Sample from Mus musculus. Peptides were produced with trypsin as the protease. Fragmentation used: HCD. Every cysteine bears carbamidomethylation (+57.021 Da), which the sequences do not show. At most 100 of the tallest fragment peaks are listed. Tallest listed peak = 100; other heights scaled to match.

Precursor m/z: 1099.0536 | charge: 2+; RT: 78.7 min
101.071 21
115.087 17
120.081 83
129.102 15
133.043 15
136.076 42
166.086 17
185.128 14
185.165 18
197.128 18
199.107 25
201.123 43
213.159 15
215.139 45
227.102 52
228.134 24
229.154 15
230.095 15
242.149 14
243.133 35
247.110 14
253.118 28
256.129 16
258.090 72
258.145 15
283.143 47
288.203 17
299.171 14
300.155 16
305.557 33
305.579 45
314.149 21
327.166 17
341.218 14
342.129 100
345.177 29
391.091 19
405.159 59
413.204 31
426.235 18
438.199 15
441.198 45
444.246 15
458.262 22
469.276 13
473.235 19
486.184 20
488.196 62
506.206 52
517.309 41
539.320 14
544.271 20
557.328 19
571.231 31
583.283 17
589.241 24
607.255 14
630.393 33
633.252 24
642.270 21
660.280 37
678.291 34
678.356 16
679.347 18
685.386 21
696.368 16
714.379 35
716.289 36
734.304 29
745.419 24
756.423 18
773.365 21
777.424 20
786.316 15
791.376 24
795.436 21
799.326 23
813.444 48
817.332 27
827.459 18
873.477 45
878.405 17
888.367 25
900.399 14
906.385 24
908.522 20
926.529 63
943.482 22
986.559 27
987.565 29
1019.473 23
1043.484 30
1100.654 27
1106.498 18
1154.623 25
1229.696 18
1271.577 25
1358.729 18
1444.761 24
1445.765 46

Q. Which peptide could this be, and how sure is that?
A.
* VISTGVQAGIPMPCFTTALSF (99%)

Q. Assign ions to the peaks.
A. 120.081 (immonium F), 926.529 (b10), 813.444 (b9), 1043.484 (y9), 253.118 (y2), 1154.623 (b12), 1271.577 (y11), 458.262 (b5), 685.386 (b7), 101.071 (immonium Q), 795.436 (b9-18), 908.522 (b10-18), 557.328 (b6), 185.165 (a2), 756.423 (b8), 166.086 (y1), 133.043 (immonium C(cam)), 213.159 (b2), 539.320 (b6-18)